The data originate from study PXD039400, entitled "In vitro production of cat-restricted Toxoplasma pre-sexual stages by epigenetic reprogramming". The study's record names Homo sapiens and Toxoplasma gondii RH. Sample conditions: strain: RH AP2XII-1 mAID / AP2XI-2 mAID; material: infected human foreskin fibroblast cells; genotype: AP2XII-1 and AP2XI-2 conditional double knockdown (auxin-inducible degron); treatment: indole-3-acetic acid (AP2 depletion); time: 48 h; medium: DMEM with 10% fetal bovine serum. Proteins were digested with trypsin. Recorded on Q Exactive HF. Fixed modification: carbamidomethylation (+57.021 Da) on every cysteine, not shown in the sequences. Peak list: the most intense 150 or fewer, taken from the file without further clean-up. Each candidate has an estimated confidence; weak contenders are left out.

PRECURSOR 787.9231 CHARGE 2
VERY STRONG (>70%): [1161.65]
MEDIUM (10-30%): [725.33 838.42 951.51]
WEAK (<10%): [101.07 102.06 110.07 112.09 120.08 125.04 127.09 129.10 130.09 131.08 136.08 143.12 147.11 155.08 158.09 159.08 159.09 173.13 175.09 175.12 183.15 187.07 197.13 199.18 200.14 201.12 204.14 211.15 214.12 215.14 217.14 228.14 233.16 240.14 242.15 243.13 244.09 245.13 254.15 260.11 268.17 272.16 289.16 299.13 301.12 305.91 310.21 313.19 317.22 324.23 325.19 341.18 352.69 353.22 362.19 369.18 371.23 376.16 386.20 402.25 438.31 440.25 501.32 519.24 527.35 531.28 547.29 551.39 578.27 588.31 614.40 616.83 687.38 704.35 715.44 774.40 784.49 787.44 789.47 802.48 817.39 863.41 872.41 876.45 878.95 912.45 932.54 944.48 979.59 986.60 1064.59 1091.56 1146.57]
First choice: GENLPLIIFANW[+31.9898]R, probability 0.90
Modified residues: dioxidation on W12
Elemental formula: C73H111N19O20
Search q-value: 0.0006
Fragment assignments: 102.06: imm E; 112.09: imm R-NH3; 120.08: imm F; 158.09: y1-NH3; 159.08: a2; 159.09: imm W; 175.12: y1; 183.15: LP-CO internal; 187.07: b2; 200.14: NL-CO internal; 211.15: LP internal; 228.14: NL internal; 244.09: EN internal; 301.12: b3; 324.23: LPL internal; 325.19: NLP internal; 376.16: y2-NH3; 578.27: y4; 725.33: y5; 838.42: y6; 951.51: y7; 1064.59: y8; 1161.65: y9